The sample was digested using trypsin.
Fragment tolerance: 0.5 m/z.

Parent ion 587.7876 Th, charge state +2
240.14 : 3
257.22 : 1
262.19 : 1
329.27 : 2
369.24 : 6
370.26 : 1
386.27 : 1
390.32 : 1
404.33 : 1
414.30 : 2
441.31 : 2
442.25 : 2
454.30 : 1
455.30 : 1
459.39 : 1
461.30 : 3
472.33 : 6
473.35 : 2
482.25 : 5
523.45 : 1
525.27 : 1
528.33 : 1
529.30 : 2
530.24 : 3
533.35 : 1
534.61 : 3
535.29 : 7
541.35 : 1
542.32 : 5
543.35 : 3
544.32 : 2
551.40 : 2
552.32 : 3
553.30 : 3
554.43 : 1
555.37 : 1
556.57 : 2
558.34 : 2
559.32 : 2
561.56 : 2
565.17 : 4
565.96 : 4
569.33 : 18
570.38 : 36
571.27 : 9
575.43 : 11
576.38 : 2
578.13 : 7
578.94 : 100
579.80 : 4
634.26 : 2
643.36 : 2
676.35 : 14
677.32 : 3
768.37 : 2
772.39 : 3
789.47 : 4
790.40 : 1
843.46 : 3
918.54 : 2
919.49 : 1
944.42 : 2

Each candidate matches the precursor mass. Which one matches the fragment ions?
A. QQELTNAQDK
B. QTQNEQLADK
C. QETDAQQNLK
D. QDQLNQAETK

A fits best.

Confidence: 0.99
Fragment matches: 240.14: b2-NH3 | 369.24: b3-NH3 | 370.26: b3-NH3 isotope | 461.30: y4 | 482.25: b4-NH3 | 575.43: y5 | 576.38: y5 isotope | 578.94: parent-H2O++ | 676.35: y6 | 677.32: y6 isotope | 772.39: y7-NH3 | 789.47: y7 | 790.40: y7 isotope